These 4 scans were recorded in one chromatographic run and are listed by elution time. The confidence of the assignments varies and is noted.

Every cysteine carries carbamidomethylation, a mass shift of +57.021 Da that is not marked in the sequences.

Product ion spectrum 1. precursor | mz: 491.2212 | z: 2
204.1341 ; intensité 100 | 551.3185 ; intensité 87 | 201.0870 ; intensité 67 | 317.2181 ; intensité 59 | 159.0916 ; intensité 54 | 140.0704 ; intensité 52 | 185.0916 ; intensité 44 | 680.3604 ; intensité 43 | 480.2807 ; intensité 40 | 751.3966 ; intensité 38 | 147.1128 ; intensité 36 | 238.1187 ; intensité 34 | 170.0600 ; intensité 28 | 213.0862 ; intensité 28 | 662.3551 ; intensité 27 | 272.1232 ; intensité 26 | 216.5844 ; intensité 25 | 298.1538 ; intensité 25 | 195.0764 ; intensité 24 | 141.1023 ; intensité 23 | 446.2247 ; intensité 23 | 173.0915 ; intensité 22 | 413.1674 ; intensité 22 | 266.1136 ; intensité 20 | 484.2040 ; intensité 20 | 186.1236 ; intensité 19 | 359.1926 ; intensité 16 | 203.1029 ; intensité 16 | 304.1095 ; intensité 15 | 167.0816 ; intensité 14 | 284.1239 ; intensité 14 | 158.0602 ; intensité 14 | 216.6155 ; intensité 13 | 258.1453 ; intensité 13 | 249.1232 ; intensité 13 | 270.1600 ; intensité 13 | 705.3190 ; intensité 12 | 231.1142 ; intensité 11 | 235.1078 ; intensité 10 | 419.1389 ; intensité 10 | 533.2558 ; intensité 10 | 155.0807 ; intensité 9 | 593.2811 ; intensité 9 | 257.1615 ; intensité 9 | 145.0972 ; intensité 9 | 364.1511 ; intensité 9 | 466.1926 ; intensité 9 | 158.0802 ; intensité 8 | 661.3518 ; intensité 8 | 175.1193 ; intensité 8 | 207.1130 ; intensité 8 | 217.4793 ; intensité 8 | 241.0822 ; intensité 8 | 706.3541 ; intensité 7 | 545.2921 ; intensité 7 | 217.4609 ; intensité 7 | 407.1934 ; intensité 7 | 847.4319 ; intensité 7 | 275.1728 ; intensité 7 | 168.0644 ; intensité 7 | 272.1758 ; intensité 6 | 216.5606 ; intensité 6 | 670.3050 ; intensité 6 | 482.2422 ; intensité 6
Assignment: none found
Observed mass: 980.428 Da
A peptide near this m/z would explain some peaks: ETAEAYLGK (2+, m/z 491.25): y1 = 147.1128; y2 = 204.1341; y3 = 317.2181; y4 = 480.2807; y5 = 551.3185; y6 = 680.3604; y7 = 751.3966

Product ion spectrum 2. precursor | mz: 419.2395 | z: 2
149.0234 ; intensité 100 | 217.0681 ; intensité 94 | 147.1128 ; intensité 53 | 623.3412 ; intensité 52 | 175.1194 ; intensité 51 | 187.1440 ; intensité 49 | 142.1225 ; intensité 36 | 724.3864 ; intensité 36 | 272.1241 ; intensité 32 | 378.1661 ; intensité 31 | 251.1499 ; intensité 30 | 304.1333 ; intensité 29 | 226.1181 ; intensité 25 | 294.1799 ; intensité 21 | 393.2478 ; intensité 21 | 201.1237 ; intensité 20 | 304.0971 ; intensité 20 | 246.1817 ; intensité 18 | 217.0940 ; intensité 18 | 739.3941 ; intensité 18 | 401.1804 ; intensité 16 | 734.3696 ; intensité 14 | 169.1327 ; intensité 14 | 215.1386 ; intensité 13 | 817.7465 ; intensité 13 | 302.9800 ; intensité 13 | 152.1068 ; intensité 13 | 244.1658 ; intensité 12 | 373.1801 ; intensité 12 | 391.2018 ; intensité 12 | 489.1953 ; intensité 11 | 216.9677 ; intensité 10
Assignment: LTTEFVK
Estimated confidence: fair, 80%
Competing matches: something unlisted [speculative, 20%]
Observed mass: 836.464 Da
Ion assignments: y1 = 147.1128; a2 = 187.1440; b2 = 215.1386; y2 = 246.1817; internal TEF = 378.1661; y3 = 393.2478; y5 = 623.3412; y6 = 724.3864

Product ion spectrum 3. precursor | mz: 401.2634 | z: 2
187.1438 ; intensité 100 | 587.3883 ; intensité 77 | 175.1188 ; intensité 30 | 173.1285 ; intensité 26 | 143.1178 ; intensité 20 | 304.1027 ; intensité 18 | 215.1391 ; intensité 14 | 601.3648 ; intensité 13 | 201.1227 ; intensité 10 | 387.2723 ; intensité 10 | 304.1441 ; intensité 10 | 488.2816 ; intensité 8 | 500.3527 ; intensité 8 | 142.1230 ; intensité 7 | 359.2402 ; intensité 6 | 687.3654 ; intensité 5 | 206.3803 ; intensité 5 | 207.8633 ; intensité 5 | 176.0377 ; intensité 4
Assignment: TISLVIR
Estimated confidence: fair, 75%
Competing matches: something unlisted [speculative, 25%]
Observed mass: 800.512 Da
Ion assignments: internal IS-CO = 173.1285; y1 = 175.1188; a2 = 187.1438; internal IS = 201.1227; b2 = 215.1391; y3 = 387.2723; y4 = 500.3527; y5 = 587.3883

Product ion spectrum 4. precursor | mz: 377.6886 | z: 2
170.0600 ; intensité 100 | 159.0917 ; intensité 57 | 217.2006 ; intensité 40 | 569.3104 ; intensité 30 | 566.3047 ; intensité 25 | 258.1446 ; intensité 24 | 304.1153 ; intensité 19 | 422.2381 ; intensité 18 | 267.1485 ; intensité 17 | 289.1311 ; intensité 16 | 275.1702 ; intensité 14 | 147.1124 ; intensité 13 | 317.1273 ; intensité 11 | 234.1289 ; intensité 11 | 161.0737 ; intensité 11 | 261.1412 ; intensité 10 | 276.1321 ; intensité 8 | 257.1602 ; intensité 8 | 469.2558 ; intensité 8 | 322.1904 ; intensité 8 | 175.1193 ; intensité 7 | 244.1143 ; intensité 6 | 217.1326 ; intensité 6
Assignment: no peptide assigned
Observed mass: 753.363 Da

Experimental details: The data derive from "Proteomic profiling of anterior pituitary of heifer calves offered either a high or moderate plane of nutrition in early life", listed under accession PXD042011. Organism(s): Bos taurus. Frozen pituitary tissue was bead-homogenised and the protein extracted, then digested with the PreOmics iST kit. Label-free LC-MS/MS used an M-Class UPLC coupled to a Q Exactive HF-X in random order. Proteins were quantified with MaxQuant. Experimental condition: material: anterior pituitary; time: 21 weeks of age. The peptides result from digestion with trypsin. The fragments were produced by HCD.